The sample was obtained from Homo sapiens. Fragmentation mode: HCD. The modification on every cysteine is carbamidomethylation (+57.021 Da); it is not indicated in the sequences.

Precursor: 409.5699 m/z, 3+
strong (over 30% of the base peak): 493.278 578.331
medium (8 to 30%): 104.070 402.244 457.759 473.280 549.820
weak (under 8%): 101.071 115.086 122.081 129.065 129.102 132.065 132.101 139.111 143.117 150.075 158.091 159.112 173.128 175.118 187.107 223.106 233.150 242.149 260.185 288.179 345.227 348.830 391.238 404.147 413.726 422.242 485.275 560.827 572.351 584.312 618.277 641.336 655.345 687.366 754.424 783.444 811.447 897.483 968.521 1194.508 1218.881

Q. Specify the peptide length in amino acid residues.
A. Number of residues: 13.

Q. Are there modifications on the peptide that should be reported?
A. The answer is no.

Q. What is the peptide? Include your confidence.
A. AGIAARDVAGGLR
Certainty: 99%

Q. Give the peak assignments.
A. 101.07 a2 | 129.07 b2 | 158.09 y1-NH3 | 175.12 y1 | 242.15 b3 | 345.23 y3 | 402.24 y4 | 413.73 y8-NH3++ | 422.24 y8++ | 457.76 y9++ | 473.28 y5 | 493.28 y10++ | 549.82 y11++ | 572.35 y6 | 578.33 y12++ | 655.35 b7 | 754.42 b8 | 897.48 y9-NH3 | 968.52 y10-NH3

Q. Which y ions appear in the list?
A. y1, y3, y4, y5, y6, y8, y9, y10, y11 and y12.

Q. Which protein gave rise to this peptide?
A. Talin-1 (TLN1, Q9Y490), residues 1117 to 1129.